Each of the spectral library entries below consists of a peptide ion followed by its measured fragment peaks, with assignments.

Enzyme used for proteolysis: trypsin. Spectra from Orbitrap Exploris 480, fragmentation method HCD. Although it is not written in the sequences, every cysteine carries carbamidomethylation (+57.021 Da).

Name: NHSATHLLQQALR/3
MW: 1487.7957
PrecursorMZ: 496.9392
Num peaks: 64
110.071 62 immonium H
115.086 5
120.080 24
127.086 9
129.101 30
130.085 7
136.075 100
143.117 6
147.112 14
155.080 6
157.133 24
159.075 6
172.071 6
173.054 6
173.128 8
175.089 5
175.118 30 y1
180.101 13
182.080 6
185.128 19
185.163 11
191.084 5
197.127 8
199.179 8
201.123 12
204.134 8
215.137 6
227.101 5
235.081 15 b2-NH3
235.109 7
235.142 13
252.108 19 b2
255.144 10
261.156 6
272.171 10
302.135 5
310.646 11
313.119 39
316.133 5 b6-NH3²⁺
324.644 20 b6²⁺
343.206 8
359.239 7 y3
381.187 6 b7²⁺
446.242 7
487.298 13 y4
490.275 26
510.268 6
511.219 6 b5
524.288 6
547.320 13
598.330 9 y5-NH3
615.354 33 y5
619.323 18
619.848 5
620.319 7
629.322 6
644.328 5
648.275 7 b6
706.348 48
728.437 40 y6
733.387 7
819.427 6
841.522 20 y7
891.475 5
Confidence: near certain

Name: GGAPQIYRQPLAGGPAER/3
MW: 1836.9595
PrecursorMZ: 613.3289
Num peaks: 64
110.071 80
115.086 18
120.080 26
129.102 89
130.086 15
136.075 100 immonium Y
141.065 21
141.102 9
143.117 22
147.112 40
157.133 15
158.092 10 a3
159.076 11
159.112 9
169.097 15
169.133 9
171.111 13
173.128 11
175.118 58 y1
183.148 12
185.128 11
186.087 21 b3
187.107 11
187.143 13
197.128 21
198.123 12
199.180 9
200.102 9
200.139 10
201.122 12
215.138 12
223.154 27
226.118 47 internal GAP
244.164 12
249.159 15
251.149 19
260.196 10
267.114 9
393.714 13
419.265 9
545.952 14
551.623 16
576.316 13 y11²⁺
586.291 40 y6
657.329 55 y7
657.845 44 y12²⁺
658.346 50 y12²⁺ isotope
714.388 57 y13²⁺
715.383 10
747.394 12
769.906 22 y14-NH3²⁺
770.407 25 y8
778.417 44 y14²⁺
786.419 12 internal PQIYRQ
793.918 19
794.414 24
826.944 39 y15²⁺
831.435 14
832.426 9 b17²⁺
850.448 18
867.471 18 y9
868.462 10
900.455 14
933.471 10
Confidence: near certain

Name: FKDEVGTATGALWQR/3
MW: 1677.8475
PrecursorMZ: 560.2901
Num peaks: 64
110.071 22
120.080 70 immonium F
129.101 80
130.049 8
130.085 10
136.075 65
141.065 8
143.117 19
145.096 8
147.076 9
147.112 22
157.132 96
159.075 13
159.091 12 immonium W
169.132 10
171.111 10
173.091 12
173.127 11
175.118 42 y1
185.092 7
185.127 100
185.164 10
187.070 7
187.107 21
187.143 10
197.127 8
199.179 11
201.086 7
201.122 22
207.111 23
211.143 8
212.102 10
215.138 19
217.135 8
219.133 7
223.107 9
227.174 7
229.117 25
230.114 10
235.106 11
244.164 8
245.075 10
256.164 42
261.157 7
292.127 14
303.175 16 y2
313.148 10
342.201 7
348.149 7
360.196 20
441.242 9
472.228 7 y3-NH3
473.287 10
489.253 40 y3
530.301 57
602.338 26 y4
643.386 19
673.376 15 y5
700.405 85
730.395 41 y6
831.439 22 y7
863.467 62
892.465 8
934.503 66
Confidence: near certain

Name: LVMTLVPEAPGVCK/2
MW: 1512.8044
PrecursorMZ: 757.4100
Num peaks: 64
110.071 16
120.080 56
129.102 29 y1-H2O
130.085 9 y1-NH3
136.075 18
143.117 19
147.112 15 y1
159.091 6
171.075 6
171.112 17
173.128 12
175.119 15
185.164 38 a2
187.144 6
197.127 5
201.123 13
213.159 39 b2
215.083 9
215.139 11
229.118 7
233.094 9
262.150 6
298.139 12 internal PEA
307.141 16 y2
310.210 6 internal LVP
314.153 6
314.206 5 internal TLV
328.167 23 internal MTL-H2O
346.177 11 internal MTL
361.196 38
409.279 10
427.231 19 b4-H2O
437.250 6
445.246 19 b4
540.320 12 b5-H2O
551.279 11 internal PEAPGV
558.333 8 b5
560.283 67 y5
631.319 23 y6
650.275 9
685.397 48
721.321 19
770.406 6
798.485 17
836.347 22
841.438 24
857.413 100 y8
898.441 5
913.506 8
956.484 25 y9
961.501 11
967.396 10
988.507 11
989.499 5
1024.410 30
1027.543 8
1069.575 7 y10
1095.448 9
1099.503 5
1114.575 13
1170.600 6 y11
1182.489 10
1229.607 23
1301.657 6 y12
Confidence: near certain

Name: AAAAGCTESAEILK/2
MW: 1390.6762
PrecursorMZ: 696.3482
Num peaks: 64
110.071 12
115.086 39 a2
120.080 50
129.066 7 internal AG
129.102 33 y1-H2O
130.086 11 y1-NH3
133.043 17 immonium C(cam)
133.060 11
136.075 16
143.081 100 b2
143.118 6
147.112 29 y1
158.092 10
161.128 8
169.097 33
169.134 6
175.118 11
186.087 9
191.117 57
197.128 7
200.102 13 internal AAG
201.124 6
205.096 7
214.118 95 b3
218.059 7 internal GC
219.112 35
226.118 6
243.143 6
244.093 23
257.160 10 a4
260.196 20 y2
263.103 6
271.140 11 internal AAAG
278.112 17
285.155 12 b4
289.097 6 internal AGC
290.170 22
334.139 15
351.165 12
373.278 8 y3
401.201 6 internal SAEI
436.740 7 y8-H2O²⁺
462.197 9
502.323 9 y4
516.264 53
573.362 8 y5
587.302 19
660.392 23 y6
701.343 23
789.433 20 y7
816.368 51
890.480 39 y8
929.456 28
931.475 6
936.510 12
1035.573 6
1040.481 8
1050.506 19 y9
1057.502 6
1107.531 61 y10
1172.531 15
1173.549 8
1178.564 26 y11
1249.613 10 y12
Confidence: near certain

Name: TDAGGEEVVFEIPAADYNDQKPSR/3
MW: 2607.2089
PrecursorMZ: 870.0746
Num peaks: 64
110.070 17
120.080 27 immonium F
129.101 30
130.085 7
133.043 9
136.075 28 immonium Y
143.117 8
147.113 13
169.096 10 internal PA
171.076 8
173.127 9
175.118 19 y1
186.086 9 internal AGG
187.071 9 internal DA
189.086 8 a2
197.128 7
199.179 23
201.122 16 internal EV-CO
215.137 9
217.081 36 b2
227.174 46
229.117 8 internal EV
244.091 10 internal DQ
247.143 12 internal VF
277.116 24 internal FE
288.117 8 b3
340.256 34
341.215 12
355.159 10 internal PAAD
359.202 23 y3
373.115 14
376.185 17 internal VFE
388.225 7
442.167 7
502.245 9
587.284 10
615.355 13 y5
660.243 9 b7
681.321 62 y12²⁺
737.856 11 y13²⁺
759.310 10 b8
805.395 8
847.392 7
853.409 9
860.428 9
861.404 8
875.914 7 y15²⁺
911.523 8
914.426 7
975.472 7
1007.486 19 y8
1122.514 11 y9
1155.530 7
1173.562 48
1193.543 10 y10
1194.547 10 y10 isotope
1238.609 12
1254.582 13
1264.574 12 y11
1287.610 28
1344.622 7 b13
1361.637 100 y12
1400.674 8
1474.725 8 y13
Confidence: near certain